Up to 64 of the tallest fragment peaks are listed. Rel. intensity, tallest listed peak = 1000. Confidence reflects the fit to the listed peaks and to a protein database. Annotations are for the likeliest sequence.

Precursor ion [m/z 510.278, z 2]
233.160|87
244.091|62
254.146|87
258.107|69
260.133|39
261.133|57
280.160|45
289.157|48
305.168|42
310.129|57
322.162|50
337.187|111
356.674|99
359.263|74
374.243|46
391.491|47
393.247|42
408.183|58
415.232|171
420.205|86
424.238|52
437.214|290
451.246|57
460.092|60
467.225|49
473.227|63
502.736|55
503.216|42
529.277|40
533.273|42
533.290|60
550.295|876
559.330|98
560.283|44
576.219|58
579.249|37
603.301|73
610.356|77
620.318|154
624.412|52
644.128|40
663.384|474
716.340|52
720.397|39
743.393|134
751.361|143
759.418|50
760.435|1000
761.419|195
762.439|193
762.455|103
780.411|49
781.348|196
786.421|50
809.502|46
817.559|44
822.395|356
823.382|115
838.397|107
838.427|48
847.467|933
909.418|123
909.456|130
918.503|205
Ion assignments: 437.214 = y3, 550.295 = y4, 663.384 = y5, 760.435 = y6, 847.467 = y7, 424.238 = y7 2+, 918.503 = y8, 533.273 = y4-NH3, 415.232 = y7-H2O 2+, 451.246 = y8-NH3 2+, 374.243 = LLF internal
Leading candidate: TASPLLFDR
ID confidence: 99%
Not ruled out: n/a
Modified residues: none; Share of listed intensity explained: 49%; Bond coverage: 6 of 8; Protein: Biotin synthesis protein bioC (bioC, A0A0H3C6I4); Location: 2-10; Species: Caulobacter vibrioides; Observed mass: 1018.541 Da

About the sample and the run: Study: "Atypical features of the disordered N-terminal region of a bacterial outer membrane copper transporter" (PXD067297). Origin (species): Caulobacter vibrioides NA1000. The peptides result from digestion with trypsin. The peptides were measured on timsTOF Pro.